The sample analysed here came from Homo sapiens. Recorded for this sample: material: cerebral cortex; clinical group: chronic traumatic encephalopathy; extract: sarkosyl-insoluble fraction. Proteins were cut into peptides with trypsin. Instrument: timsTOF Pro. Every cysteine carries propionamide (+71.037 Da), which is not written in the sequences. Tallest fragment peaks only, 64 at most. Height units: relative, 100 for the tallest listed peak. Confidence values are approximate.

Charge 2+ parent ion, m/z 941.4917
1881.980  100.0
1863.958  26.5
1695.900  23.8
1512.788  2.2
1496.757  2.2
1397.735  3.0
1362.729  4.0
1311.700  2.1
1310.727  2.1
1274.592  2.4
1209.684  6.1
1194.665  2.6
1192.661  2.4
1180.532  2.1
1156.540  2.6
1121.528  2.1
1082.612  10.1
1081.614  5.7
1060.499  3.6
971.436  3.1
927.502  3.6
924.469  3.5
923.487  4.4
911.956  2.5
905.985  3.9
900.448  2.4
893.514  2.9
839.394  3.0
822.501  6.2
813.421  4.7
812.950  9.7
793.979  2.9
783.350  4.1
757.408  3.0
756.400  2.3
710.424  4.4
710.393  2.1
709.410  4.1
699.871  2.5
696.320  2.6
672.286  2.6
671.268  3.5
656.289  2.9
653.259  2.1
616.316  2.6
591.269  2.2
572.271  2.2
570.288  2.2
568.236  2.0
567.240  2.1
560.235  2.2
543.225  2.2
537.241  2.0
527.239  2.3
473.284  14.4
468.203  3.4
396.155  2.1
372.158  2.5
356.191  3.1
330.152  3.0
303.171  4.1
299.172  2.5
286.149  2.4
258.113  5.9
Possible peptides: {"ADAINSTQSTALHVAVQR": "99%"}
Calculated monoisotopic mass: 1880.9704 Da
Mass error: -0.8 ppm
Backbone bonds with an ion: 12 of 17
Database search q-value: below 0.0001
Taxon: Homo sapiens
Order not fixed by the main ion series: S9-T10, H13-V14, A15-R18
Identified fragments: 258.113 (b3), 286.149 (y2-17), 299.172 (internal-AIN), 468.203 (b5-17), 473.284 (y4), 572.271 (b6), 656.289 (b7-17), 709.410 (y6), 756.400 (y14^2+), 783.350 (b8-18), 812.950 (y15^2+), 822.501 (y7), 893.514 (y8), 905.985 (y17^2+), 971.436 (b10-18), 1060.499 (b11), 1081.614 (y10), 1156.540 (b12-17), 1192.661 (y11-17), 1209.684 (y11), 1310.727 (y12), 1397.735 (y13), 1695.900 (y16), 1881.980 (precursor)